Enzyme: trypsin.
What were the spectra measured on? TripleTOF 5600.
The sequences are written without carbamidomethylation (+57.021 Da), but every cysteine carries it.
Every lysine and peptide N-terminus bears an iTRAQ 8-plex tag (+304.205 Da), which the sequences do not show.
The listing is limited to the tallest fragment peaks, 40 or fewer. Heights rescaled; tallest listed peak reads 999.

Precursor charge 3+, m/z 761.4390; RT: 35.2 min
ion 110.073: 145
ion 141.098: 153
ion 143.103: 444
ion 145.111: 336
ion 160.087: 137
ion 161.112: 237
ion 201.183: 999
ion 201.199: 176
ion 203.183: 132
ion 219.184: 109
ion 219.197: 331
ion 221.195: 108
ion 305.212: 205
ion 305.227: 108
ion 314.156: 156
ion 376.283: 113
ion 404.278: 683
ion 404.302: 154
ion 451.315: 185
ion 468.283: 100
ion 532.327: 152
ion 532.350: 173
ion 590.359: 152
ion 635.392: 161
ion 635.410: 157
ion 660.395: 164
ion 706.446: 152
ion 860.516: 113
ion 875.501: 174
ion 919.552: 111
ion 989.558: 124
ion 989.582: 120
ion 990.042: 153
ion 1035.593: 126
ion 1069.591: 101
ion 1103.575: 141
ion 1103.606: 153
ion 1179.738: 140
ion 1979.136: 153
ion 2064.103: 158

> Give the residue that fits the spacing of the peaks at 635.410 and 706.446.
Observed difference: 71.036. Matching residue: alanine (A). Residue mass: 71.037.

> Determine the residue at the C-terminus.
Lysine (K).

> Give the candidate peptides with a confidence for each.
VQQTVQDLFGRAPSK
How sure: 99%

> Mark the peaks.
404.278 b1 | 305.212 cleaved tag | 451.315 y1 | 532.350 b2 | 660.395 b3 | 635.410 y3 | 1103.606 b7 | 590.359 y8++ | 706.446 y4 | 1179.738 y8 | 860.516 b5 | 376.283 a1 | 919.552 y6

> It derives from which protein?
Stress-70 protein, mitochondrial (Hspa9, P38647), residues 395 to 409.